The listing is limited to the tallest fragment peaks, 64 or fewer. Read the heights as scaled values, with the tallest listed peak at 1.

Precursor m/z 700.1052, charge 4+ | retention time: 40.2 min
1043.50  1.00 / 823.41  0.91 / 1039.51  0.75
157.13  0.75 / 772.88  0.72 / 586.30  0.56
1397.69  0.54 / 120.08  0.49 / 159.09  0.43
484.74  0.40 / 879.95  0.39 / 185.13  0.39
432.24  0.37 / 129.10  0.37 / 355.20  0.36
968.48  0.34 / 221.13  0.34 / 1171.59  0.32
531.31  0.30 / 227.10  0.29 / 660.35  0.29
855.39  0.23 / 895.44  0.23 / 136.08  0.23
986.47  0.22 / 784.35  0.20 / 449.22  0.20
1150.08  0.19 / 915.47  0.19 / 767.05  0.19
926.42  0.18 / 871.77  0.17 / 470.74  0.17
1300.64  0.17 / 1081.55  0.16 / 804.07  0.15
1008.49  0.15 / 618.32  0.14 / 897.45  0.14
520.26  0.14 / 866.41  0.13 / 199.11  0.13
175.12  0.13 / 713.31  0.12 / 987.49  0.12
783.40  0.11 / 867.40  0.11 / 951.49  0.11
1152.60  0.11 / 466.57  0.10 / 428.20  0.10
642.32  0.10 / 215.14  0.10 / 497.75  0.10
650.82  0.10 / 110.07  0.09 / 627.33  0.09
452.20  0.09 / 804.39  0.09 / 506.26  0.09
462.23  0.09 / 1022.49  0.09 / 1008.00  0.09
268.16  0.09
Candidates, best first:
1) LAWQHFNAAITFPEKGYYEVWAR, 0.99
PTMs: none; Matched intensity: 81%; Bonds covered: 20 of 22; Taxon: Cellulophaga lytica; Order not fixed by the main ion series: W3-Q4, W21-A22
Assigned peaks:
y1	175.12
y3	432.24
y4	531.31
y5	660.35
y6	823.41
y7	986.47
y8	1043.50
y9	1171.59
y9^2+	586.30
y10	1300.64
y10^2+	650.82
y11	1397.69
y11^3+	466.57
y12^2+	772.88
y14^2+	879.95
y15^2+	915.47
y17^2+	1008.00
y18^2+	1081.55
y19^2+	1150.08
y19^3+	767.05
y21^3+	871.77
y22^3+	895.44
b2	185.13
b6	783.40
b7	897.45
b7^2+	449.22
b8	968.48
b8^2+	484.74
b9	1039.51
b9^2+	520.26
b10	1152.60
b11^2+	627.33
b5-H2O	618.32
b9-NH3	1022.49
a2	157.13
internal PE-CO	199.11
internal IT	215.14
internal PE	227.10
internal PEK	355.20
internal WQH	452.20
imm. H	110.07
imm. F	120.08
imm. Y	136.08
imm. W	159.09

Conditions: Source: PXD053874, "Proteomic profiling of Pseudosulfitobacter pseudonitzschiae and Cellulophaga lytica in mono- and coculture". Species listed for the study: Cellulophaga lytica and Pseudosulfitobacter pseudonitzschiae. Sample details: material: cells from agar colonies; medium: RMAR agar (1.2% agar). Digestion protease: trypsin. Spectra were acquired by HCD fragmentation; the instrument was Orbitrap Exploris 480.